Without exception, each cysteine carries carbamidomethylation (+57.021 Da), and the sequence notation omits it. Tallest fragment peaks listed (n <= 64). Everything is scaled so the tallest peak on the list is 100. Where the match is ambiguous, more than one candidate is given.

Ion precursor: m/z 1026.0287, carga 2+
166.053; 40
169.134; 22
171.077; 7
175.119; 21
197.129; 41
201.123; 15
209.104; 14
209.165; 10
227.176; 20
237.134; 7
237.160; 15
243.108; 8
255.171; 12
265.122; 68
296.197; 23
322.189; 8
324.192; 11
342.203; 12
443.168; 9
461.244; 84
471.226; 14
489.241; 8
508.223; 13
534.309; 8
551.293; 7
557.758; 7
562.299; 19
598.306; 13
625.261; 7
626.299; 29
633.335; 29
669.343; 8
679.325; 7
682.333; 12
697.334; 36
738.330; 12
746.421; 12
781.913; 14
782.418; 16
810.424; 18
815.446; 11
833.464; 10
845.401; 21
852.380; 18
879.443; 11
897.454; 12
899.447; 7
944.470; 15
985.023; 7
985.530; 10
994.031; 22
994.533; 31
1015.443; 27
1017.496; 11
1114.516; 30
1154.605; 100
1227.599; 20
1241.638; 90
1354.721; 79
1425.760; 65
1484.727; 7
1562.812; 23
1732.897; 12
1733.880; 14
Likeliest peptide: [+42.0106]-IVSM[+15.9949]HALSPIVYMNYVR (confidence 85%); alternatively another sequence or form (confidence 15%)
Modified residues: acetylation on the N-terminus and oxidation on M4 | Molecular formula: C93H147N23O25S2 | Monoisotopic mass: 2050.0380 Da | Precursor mass error: +2.4 ppm | Intensity explained: 68% | Cleavages seen: 12 of 16 | Protein: Egg-specific protein (693022, Q17219) | Species: Bombyx mori | Neutral mass: 2050.043 Da
Annotation: 175.119 y1; 201.123 internal LS; 209.104 internal HA; 227.176 a2; 237.160 b2-H2O; 255.171 b2; 322.189 internal HAL; 324.192 b3-H2O; 342.203 b3; 461.244 a4; 471.226 b4-H2O; 489.241 b4; 508.223 internal VYMN; 551.293 y4; 562.299 b5-CH4SO; 598.306 a5; 626.299 b5; 633.335 b6-CH4SO; 669.343 a6; 679.325 b6-H2O; 682.333 y5; 697.334 b6; 746.421 b7-CH4SO; 781.913 y13 2+; 782.418 y13 2+ M+1; 810.424 b7; 845.401 y6; 879.443 b8-H2O; 897.454 b8; 944.470 y7; 994.031 parent-CH4SO 2+; 994.533 parent-CH4SO 2+ M+1; 1154.605 y9; 1241.638 y10; 1354.721 y11; 1425.760 y12; 1562.812 y13; 1732.897 y15-CH4SO

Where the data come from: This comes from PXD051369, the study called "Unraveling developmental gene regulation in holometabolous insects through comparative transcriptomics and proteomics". Source species: Bombyx mori. Sample conditions: material: whole animal; time: egg, freshly laid (white); stage: egg. The digestion used trypsin. MS/MS on Orbitrap Exploris 480, fragmentation by HCD.